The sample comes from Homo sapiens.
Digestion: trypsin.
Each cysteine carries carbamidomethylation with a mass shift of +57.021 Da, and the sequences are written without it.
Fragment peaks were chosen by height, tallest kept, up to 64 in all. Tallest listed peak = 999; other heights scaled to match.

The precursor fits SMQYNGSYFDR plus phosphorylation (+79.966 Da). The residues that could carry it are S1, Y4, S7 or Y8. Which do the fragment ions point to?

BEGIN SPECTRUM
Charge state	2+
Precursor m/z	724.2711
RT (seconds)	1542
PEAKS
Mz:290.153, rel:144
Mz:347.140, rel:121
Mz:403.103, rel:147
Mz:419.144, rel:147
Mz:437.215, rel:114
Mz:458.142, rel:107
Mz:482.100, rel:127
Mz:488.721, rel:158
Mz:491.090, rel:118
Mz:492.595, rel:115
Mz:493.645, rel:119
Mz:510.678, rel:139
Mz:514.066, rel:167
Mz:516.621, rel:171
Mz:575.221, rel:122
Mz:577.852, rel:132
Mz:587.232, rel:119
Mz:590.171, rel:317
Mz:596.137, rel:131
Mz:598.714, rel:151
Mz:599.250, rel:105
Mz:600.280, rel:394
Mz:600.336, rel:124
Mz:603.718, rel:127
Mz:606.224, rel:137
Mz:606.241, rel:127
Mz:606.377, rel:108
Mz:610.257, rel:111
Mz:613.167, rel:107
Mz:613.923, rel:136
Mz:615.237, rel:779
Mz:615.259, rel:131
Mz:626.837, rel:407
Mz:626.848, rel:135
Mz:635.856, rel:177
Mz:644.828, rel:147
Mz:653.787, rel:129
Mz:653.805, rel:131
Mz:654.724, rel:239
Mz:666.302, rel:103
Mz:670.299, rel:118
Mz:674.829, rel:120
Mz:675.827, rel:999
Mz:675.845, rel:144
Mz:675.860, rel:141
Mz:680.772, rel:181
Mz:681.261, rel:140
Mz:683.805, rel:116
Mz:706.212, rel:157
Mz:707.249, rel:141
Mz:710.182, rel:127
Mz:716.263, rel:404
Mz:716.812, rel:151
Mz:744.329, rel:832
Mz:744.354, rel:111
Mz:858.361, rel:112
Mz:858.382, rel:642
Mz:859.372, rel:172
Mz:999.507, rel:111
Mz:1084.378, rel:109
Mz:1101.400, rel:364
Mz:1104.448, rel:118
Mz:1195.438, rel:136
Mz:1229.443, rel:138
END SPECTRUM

Assigned site Y4: SMQY[+79.9663]NGSYFDR. Putting the modification on Y4 matches b3 at 347.140, y9++ at 615.237 and y8 at 1101.400; putting it on S1 does not. It is Y4, and not S7, that fits b4 at 590.171, y6 at 744.329 and y7 at 858.382. Fits Y4, not Y8: y4 at 600.280, y6 at 744.329 and y7 at 858.382.

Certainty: 99%
Assignments:
347.14	b3
437.22	y3
590.17	b4
600.28	y4
606.22	y9-H2O++
615.24	y9++
744.33	y6
858.38	y7
1084.38	y8-NH3
1101.40	y8